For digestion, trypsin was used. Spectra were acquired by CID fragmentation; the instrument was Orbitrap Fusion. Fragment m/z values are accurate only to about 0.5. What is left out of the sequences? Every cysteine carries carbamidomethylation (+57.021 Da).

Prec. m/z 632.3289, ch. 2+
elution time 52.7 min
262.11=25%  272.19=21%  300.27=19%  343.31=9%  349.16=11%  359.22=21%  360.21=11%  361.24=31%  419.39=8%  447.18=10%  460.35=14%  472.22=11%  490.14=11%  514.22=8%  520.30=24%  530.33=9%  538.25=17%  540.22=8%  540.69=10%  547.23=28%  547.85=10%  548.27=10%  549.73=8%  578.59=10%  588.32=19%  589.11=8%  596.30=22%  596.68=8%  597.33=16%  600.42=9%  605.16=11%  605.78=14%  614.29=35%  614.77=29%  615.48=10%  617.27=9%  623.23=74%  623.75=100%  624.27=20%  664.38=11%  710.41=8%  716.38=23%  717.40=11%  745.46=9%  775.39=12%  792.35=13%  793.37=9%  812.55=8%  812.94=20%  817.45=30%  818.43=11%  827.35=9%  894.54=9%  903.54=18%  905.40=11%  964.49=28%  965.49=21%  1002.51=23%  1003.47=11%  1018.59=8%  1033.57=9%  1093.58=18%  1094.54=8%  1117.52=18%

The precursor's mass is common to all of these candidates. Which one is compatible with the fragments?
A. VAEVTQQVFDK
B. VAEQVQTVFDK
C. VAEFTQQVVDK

Option C. Counting the matched b and y ions gives 7 for A, 7 for B and 15 for C.

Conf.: near certain
Ions assigned: y2 (262.11), a3 (272.19), b3 (300.27), y3 (361.24), a4 (419.39), b4 (447.18), y4 (460.35), a5 (520.30), b5-H2O (530.33), y9++ (547.23), y5 (588.32), p-H2O++ (623.75), y6 (716.38), y6 isotope (717.40), y7 (817.45), y7 isotope (818.43), b8 (903.54), y8 (964.49), y8 isotope (965.49), b9 (1002.51), b9 isotope (1003.47), y9 (1093.58), y9 isotope (1094.54), b10 (1117.52)